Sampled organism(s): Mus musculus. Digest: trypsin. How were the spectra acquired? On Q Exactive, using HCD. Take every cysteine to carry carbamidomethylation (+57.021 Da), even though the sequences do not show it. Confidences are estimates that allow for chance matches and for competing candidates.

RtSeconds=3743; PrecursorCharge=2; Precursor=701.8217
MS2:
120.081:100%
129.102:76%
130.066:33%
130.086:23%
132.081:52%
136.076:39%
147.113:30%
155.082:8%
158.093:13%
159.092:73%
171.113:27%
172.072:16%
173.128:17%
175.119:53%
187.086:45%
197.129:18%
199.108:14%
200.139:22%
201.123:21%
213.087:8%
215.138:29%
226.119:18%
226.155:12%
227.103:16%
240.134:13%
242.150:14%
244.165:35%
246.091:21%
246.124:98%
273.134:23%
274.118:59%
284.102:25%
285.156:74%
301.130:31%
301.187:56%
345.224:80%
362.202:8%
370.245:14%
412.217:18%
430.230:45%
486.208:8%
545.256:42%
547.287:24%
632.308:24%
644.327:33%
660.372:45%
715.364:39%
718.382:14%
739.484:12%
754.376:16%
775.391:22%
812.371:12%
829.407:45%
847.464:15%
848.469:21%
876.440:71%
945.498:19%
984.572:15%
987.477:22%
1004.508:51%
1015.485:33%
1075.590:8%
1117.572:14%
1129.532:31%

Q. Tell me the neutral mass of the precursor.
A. 1401.629 Da, from (m/z − 1.00728) × 2.

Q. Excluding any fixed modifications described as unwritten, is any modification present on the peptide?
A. Negative.

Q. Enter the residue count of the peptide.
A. Length: 12 residues.

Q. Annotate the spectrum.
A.
246.124 → a2
129.102 → y1-H2O
159.092 → imm W
274.118 → b2
301.187 → y3
430.230 → y4
829.407 → y8
545.256 → y5
715.364 → y7
244.165 → y2
1015.485 → y9
644.327 → y6
1129.532 → y10
147.113 → y1
130.086 → y1-NH3
412.217 → y4-H2O
226.155 → y2-H2O
812.371 → y8-NH3
486.208 → internal-NWNA

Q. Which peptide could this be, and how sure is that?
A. SWNWNAVDEGPK
Probability correct: 99%
Also possible: -
Another precursor seems to contribute: IGNLQTDLSDGLR [z=2] - b2 171.113, y1 175.119, b3 285.156, y3 345.224, y5 547.287, y6 660.372, y7 775.391, y8 876.440, y9 1004.508